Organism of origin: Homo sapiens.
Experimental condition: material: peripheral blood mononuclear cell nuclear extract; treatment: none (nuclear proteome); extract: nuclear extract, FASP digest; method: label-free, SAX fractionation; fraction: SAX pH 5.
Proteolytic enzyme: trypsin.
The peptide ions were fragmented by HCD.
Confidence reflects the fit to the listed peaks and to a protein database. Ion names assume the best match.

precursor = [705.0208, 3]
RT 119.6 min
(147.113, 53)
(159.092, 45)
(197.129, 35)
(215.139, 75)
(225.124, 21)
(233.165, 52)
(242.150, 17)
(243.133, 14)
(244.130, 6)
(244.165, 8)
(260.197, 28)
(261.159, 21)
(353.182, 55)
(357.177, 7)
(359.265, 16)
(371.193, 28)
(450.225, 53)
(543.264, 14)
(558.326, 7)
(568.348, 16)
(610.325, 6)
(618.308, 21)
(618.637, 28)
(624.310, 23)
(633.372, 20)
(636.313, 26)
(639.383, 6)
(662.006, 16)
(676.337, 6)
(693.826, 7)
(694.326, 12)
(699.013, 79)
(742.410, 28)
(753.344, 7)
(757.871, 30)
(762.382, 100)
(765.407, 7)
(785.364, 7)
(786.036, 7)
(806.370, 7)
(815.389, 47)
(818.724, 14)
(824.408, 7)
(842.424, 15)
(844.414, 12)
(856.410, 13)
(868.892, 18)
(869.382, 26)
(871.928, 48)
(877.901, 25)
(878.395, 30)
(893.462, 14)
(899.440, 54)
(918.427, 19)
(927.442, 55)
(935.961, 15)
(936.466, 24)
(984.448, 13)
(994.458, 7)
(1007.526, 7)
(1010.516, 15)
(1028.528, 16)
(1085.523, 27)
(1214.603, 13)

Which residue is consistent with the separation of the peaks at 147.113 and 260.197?
That is a gap of 113.084, so it matches leucine or isoleucine (L/I) (residue mass 113.084).

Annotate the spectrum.
147.11 y1 +K | 260.20 y2 +L | 359.27 y3 +V | 353.18 y6 2+ +C(cam)GE | 762.38 y7 +G | 899.44 y8 +H | 450.23 y8 2+ | 1085.52 y9 +W | 543.26 y9 2+ | 636.31 y11 2+ +SV | 693.83 y12 2+ +D | 757.87 y13 2+ +K | 815.39 y14 2+ +D | 871.93 y15 2+ +L | 935.96 y16 2+ +Q | 624.31 y16 3+ | 662.01 y17 3+ +L | 243.13 b2 +EL | 371.19 b3 +Q | 842.42 b7 | 1028.53 b9 +SV | 1214.60 b10 +W | 676.34 b11 2+ +H | 877.90 b15 2+ | 225.12 b2-H2O | 824.41 b7-H2O | 1010.52 b9-H2O | 868.89 b15-H2O 2+ | 869.38 b15-NH3 2+ | 918.43 b16-H2O 2+ | 215.14 a2 | 699.01 precursor-H2O 3+ | 242.15 internal LQ | 244.13 internal DK | 357.18 internal QLD | 159.09 imm. W | 878.40 b15 2+ iso1 | 936.47 y16 2+ iso1

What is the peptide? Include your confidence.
{"ELQLDKDSVWHGC(cam)GEVLK": "99%"}